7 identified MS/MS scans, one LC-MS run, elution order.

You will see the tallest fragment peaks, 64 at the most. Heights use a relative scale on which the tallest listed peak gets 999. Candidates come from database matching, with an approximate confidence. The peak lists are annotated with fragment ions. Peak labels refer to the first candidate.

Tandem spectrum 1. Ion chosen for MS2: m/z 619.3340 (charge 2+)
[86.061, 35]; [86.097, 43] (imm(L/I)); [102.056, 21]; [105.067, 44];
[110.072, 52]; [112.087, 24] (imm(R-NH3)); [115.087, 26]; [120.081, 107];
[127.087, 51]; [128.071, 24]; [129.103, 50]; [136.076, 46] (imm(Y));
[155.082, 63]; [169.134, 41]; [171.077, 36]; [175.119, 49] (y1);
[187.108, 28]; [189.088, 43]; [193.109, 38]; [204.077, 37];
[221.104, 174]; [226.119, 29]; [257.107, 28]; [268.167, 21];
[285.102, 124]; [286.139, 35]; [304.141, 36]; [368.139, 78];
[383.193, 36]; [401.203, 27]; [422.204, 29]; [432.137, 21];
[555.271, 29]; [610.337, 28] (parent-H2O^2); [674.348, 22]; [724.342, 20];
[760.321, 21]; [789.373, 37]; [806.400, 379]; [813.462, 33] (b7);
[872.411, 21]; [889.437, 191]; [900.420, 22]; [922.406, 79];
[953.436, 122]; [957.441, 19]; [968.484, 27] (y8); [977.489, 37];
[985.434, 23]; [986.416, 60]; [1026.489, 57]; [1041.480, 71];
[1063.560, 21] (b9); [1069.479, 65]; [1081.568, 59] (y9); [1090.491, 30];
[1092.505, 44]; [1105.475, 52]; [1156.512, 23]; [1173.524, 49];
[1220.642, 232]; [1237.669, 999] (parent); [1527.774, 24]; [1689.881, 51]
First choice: RLNTLSQYSR
Assignment confidence: good, 90%
Mods: none | Chemical formula: C52H88N18O17 | Mass error: -3.3 ppm | Matched intensity: 30% | Observed mass: 1236.653 Da

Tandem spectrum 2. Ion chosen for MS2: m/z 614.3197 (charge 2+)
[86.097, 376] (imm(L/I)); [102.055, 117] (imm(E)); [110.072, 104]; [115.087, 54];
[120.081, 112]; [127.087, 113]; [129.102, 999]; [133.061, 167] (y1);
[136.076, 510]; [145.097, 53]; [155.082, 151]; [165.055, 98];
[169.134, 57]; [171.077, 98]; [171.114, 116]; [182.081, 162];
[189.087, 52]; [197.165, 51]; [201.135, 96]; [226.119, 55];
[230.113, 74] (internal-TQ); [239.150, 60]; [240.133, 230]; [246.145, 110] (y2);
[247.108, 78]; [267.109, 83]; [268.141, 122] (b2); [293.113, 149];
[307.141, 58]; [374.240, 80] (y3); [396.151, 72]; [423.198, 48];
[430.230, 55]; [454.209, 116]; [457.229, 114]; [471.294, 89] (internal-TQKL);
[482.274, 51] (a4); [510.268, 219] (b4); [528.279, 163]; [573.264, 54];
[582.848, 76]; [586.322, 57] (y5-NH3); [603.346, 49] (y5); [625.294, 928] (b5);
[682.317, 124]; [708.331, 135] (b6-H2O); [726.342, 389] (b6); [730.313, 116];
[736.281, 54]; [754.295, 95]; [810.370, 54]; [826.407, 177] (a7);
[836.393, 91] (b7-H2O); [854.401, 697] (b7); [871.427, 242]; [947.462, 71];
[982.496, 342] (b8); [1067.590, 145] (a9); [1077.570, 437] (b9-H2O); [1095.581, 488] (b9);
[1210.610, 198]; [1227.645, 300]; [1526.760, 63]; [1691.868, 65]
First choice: [Gln->pyro-Glu]-QRIEDTQKLN
Assignment confidence: firm, 99%
Mods: cyclisation to pyroglutamate on the N-terminus | Chemical formula: C51H86N16O19 | Mass error: -0.5 ppm | Matched intensity: 49% | Observed mass: 1226.625 Da

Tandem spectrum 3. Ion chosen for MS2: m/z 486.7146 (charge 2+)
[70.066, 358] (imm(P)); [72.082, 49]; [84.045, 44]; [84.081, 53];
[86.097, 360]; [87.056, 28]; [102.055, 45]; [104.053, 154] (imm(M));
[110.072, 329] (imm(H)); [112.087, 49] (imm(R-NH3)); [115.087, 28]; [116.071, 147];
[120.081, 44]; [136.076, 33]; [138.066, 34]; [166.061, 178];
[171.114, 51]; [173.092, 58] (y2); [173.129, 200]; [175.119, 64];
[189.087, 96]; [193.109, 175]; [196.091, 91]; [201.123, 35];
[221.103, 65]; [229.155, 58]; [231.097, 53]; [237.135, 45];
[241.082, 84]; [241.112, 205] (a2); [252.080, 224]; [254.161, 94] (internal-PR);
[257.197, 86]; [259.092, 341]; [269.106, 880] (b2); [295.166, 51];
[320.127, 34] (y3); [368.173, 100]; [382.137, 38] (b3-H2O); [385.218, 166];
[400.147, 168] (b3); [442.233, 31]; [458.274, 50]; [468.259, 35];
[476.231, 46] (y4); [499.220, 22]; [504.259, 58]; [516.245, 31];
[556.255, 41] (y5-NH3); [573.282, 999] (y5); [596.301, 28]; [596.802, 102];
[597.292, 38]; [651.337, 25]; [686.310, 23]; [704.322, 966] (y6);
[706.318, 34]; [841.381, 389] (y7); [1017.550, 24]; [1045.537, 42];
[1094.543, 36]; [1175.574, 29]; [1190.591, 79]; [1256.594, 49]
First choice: MHMPRM[Oxidation]PG
Assignment confidence: firm, 99%
Mods: oxidation on M6 | Chemical formula: C39H65N13O10S3 | Mass error: +0.7 ppm | Matched intensity: 56% | Observed mass: 971.415 Da

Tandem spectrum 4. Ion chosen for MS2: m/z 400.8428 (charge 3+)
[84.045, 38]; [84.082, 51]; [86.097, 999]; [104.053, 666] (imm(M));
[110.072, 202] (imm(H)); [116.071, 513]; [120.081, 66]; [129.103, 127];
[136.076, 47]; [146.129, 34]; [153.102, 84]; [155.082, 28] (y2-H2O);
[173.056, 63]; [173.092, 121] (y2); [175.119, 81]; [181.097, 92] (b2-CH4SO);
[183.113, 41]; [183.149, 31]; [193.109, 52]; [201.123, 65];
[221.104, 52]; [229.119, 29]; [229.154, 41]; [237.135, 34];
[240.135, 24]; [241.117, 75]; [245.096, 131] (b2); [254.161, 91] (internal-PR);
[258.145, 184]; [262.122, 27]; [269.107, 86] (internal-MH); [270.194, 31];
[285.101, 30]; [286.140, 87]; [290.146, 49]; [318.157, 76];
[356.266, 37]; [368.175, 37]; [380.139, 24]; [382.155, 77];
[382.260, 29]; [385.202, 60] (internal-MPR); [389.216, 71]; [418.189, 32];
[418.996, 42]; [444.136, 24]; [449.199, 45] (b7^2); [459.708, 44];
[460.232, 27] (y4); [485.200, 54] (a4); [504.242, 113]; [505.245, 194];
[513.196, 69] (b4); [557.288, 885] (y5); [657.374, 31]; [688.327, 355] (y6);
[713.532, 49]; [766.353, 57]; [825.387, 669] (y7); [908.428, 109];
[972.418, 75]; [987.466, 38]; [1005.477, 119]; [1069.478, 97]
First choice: M[Oxidation]PMHMPRMPG
Assignment confidence: good, 85%
Alternative assignments: MPM[Oxidation]HMPRMPG - speculative, 15%
Mods: oxidation on M1 | Chemical formula: C49H81N15O12S4 | Mass error: -0.5 ppm | Matched intensity: 45% | Observed mass: 1199.507 Da

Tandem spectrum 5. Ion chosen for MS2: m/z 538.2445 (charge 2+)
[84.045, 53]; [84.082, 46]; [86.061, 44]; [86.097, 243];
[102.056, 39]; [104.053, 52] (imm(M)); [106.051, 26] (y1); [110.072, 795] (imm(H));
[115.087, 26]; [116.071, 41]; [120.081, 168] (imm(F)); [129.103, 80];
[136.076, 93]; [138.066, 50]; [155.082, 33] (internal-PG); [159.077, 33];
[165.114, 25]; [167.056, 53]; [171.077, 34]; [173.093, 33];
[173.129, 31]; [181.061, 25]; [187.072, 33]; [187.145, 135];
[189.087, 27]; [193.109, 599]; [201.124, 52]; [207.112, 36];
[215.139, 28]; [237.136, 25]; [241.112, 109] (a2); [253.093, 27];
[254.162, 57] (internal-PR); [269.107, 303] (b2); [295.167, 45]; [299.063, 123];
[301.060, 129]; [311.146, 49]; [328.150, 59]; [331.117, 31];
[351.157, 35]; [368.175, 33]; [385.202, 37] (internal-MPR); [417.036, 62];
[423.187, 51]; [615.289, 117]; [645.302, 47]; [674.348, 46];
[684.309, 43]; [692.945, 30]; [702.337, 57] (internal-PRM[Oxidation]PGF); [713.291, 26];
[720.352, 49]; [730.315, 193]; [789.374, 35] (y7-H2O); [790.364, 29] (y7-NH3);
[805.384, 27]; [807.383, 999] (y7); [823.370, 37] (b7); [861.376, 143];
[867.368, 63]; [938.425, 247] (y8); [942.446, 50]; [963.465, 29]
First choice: HMPRM[Oxidation]PGFS
Assignment confidence: good, 90%
Alternative assignments: HMPRMP[Oxidation]GFS - speculative, 5%
Mods: oxidation on M5 | Chemical formula: C46H70N14O12S2 | Mass error: +0.5 ppm | Matched intensity: 47% | Observed mass: 1074.474 Da

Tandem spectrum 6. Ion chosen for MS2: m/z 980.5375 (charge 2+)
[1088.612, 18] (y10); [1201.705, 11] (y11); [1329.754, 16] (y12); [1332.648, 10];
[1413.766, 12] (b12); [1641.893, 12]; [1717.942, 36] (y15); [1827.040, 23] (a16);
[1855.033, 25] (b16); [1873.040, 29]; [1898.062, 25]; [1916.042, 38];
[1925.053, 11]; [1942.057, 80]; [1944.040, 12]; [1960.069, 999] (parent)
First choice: LETMRQLGSLQRLNTLS
Assignment confidence: good, 90%
Mods: none | Chemical formula: C82H146N26O27S | Mass error: +1.7 ppm | Matched intensity: 84% | Observed mass: 1959.060 Da

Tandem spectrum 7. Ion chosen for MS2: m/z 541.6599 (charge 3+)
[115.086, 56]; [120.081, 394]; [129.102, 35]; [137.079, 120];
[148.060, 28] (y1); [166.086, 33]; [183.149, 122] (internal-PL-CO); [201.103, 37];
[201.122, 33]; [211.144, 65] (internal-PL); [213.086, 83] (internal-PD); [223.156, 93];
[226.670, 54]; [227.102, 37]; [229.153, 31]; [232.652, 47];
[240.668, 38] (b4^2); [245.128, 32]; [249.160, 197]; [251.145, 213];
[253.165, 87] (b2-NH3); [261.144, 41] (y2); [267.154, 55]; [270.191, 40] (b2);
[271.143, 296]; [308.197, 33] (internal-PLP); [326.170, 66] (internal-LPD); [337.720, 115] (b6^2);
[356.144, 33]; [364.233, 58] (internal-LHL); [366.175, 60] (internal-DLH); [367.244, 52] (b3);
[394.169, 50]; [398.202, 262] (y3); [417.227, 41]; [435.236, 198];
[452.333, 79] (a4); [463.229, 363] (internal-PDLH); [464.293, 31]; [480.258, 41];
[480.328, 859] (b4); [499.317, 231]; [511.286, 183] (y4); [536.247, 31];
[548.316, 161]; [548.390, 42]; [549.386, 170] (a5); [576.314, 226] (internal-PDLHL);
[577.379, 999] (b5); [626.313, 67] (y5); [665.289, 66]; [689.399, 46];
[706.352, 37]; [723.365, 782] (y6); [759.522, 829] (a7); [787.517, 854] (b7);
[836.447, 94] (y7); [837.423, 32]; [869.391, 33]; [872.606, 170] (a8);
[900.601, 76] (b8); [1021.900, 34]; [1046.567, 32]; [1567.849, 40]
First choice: LRPLPPILPDLHLE
Assignment confidence: firm, 99%
Mods: none | Chemical formula: C77H127N19O19 | Mass error: +1.4 ppm | Matched intensity: 70% | Observed mass: 1621.958 Da

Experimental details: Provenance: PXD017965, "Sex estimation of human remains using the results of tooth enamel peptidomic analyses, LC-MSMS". Organism: Homo sapiens. Digestion protocol: none (no protease). Data acquired on Q Exactive.